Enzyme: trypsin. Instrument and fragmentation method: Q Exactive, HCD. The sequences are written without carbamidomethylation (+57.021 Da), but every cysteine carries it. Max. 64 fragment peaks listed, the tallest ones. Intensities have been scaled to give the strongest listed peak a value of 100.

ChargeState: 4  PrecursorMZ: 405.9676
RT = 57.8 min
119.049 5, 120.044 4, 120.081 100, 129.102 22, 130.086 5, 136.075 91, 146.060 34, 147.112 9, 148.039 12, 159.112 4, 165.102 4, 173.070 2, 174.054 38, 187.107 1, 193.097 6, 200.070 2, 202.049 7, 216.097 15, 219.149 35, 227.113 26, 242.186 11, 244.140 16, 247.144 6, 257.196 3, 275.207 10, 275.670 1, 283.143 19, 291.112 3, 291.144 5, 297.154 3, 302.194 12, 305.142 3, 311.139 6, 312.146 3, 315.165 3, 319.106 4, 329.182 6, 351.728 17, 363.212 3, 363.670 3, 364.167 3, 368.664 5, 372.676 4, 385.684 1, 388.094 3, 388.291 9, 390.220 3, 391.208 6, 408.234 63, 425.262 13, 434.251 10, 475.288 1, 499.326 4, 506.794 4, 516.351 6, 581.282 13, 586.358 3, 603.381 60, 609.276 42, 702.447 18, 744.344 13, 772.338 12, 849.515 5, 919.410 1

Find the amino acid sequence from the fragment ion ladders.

With a charge of 4+, the precursor at m/z 405.9676 amounts to 1619.841 Da as a neutral molecule.

From a start of water plus a proton (19.018), the y ions read from the C-terminal end:
y1 147.112: +128.094 = K
y2 275.207: +128.095 = K
y3 388.291: +113.084 = L/I
y4 516.351: +128.060 = Q
y5 603.381: +87.030 = S
y6 702.447: +99.066 = V
y7 849.515: +147.068 = F
Delta (MH+ - last y): 771.33 = an unresolved gap

Here is the b series, read from the N-terminus and starting from a proton (1.007):
b2 244.140: +243.133 = tentatively D + K, or R + S, order unknown
b3 391.208: +147.068 = F
b? 609.276: +218.068 = tentatively A + M(+15.99), or M + S, order unknown
b? 772.338: +163.062 = Y
b? 919.410: +147.072 = F

From these steps alone: [243.133 Da]F[218.068 Da]YFVSQLKK. L is written for L/I.

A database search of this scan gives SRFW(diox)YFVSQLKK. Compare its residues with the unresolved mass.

- SR: calculated 243.133, observed 243.133
- W(diox): calculated 218.069, observed 218.068
Whole peptide: calculated 1619.846 Da, measured 1619.841.

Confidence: 90%
Marked peaks: imm F (120.08) | y1-H2O (129.10) | y1-NH3 (130.09) | imm Y (136.08) | y1 (147.11) | int. VS-CO (159.11) | int. VS (187.11) | int. SQ (216.10) | int. FV-CO (219.15) | b2-NH3 (227.11) | int. LK (242.19) | b2 (244.14) | int. FV (247.14) | y2-H2O (257.20) | y2 (275.21) | int. YF-CO (283.14) | int. VSQ-H2O (297.15) | y5 2+ (302.19) | b4 2+ (305.14) | int. YF (311.14) | int. VSQ (315.17) | int. SQL (329.18) | y6 2+ (351.73) | a3 (363.21) | y3 (388.29) | b3 (391.21) | y7 2+ (425.26) | y4-NH3 (499.33) | y8 2+ (506.79) | y4 (516.35) | a4 (581.28) | y5-NH3 (586.36) | y5 (603.38) | b4 (609.28) | y6 (702.45) | a5 (744.34) | b5 (772.34) | y7 (849.52) | b6 (919.41)